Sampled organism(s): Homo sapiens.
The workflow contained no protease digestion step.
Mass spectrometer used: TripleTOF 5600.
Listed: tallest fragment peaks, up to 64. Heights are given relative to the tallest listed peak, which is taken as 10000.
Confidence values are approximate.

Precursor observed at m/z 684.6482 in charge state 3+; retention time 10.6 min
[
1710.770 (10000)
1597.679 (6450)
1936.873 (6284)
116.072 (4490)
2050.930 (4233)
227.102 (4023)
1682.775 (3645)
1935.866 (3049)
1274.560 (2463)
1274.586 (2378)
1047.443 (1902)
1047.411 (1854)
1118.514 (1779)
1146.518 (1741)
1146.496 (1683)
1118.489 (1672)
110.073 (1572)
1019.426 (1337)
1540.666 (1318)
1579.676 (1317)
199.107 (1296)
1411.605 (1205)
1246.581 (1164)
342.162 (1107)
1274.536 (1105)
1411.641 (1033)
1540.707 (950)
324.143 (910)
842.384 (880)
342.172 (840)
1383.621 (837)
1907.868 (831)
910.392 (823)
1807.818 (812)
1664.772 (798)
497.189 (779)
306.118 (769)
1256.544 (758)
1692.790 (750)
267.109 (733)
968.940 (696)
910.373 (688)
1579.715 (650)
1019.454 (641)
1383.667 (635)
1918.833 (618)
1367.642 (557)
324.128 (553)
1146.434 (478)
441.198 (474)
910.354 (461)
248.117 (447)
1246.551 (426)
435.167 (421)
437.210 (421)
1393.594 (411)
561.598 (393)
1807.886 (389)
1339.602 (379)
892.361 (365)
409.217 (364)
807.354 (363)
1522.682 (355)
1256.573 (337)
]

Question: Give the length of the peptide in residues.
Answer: Residues: 17.

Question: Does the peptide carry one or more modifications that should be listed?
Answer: No, there is none to report.

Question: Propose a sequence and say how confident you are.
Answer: {"EEQRYTCHVQHEGLPEP": "99%"}

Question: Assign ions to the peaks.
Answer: 116.072 (y1+), 342.162 (y3+), 807.354 (b6+), 910.373 (b7+), 1047.443 (b8+), 1146.496 (b9+), 1274.560 (b10+), 1411.605 (b11+), 1540.666 (b12+), 1597.679 (b13+), 1710.770 (b14+), 1807.818 (b15+), 1936.873 (b16+), 968.940 (b16++), 227.102 (y2-H2O+), 892.361 (b7-H2O+), 1256.544 (b10-H2O+), 1393.594 (b11-H2O+), 1522.682 (b12-H2O+), 1579.676 (b13-H2O+), 1692.790 (b14-H2O+), 1918.833 (b16-H2O+), 1019.426 (a8+), 1118.514 (a9+), 1246.551 (a10+), 1383.621 (a11+), 1682.775 (a14+), 267.109 (internal HE), 306.118 (internal HEG-H2O), 324.128 (internal HEG), 437.210 (internal HEGL), 441.198 (internal TCHV), 110.073 (imm H)